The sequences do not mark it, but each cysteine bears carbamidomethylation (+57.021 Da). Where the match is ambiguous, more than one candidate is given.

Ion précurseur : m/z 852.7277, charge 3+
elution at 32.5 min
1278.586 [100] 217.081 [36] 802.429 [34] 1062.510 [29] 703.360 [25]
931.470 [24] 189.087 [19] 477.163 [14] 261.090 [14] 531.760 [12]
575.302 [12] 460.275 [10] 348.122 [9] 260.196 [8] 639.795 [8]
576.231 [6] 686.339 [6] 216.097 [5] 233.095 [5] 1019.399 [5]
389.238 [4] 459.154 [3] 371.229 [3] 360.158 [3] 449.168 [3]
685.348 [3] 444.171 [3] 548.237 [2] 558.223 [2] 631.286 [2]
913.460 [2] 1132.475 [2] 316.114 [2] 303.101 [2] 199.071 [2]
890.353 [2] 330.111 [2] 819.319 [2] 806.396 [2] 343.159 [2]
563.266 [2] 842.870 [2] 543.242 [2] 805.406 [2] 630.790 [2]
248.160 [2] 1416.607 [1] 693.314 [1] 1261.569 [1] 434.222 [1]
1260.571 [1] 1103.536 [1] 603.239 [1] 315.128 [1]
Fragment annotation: 260.196 -> y2+ | 389.238 -> y3+ | 460.275 -> y4+ | 575.302 -> y5+ | 703.360 -> y6+ | 802.429 -> y7+ | 931.470 -> y8+ | 1062.510 -> y9+ | 531.760 -> y9++ | 1278.586 -> b11+ | 371.229 -> y3-H2O+ | 685.348 -> y6-H2O+ | 686.339 -> y6-NH3+ | 913.460 -> y8-H2O+ | 1261.569 -> b11-NH3+ | 631.286 -> b11-NH3++ | 189.087 -> internal-SE-CO | 199.071 -> internal-SE-H2O | 217.081 -> internal-SE | 233.095 -> internal-EM-CO | 261.090 -> internal-EM | 315.128 -> internal-QDA | 316.114 -> internal-DAE | 330.111 -> internal-SEM-H2O | 343.159 -> internal-VQD | 348.122 -> internal-SEM | 360.158 -> internal-MEV | 444.171 -> internal-QDAE | 477.163 -> internal-SEME
Best hit: [+43.0058]-TSGPFEPDLYKSEMEVQDAELK
Conf.: tentative, 45%
Other candidates: TSGPFEPDLYK[+43.0058]SEMEVQDAELK - tentative, 45%
The fragments leave the site open.
Protein match: Proliferation-associated protein 2G4 (PA2G4, Q9UQ80) | Position in protein: 334-355 | Organism: Homo sapiens | Observed mass: 2555.161 Da

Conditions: Organism of origin: Homo sapiens. Sample details: strain: K562; treatment: none (nuclear proteome); extract: nuclear extract, FASP digest; method: label-free, SAX fractionation; fraction: SAX pH 4. Fragmentation used: HCD.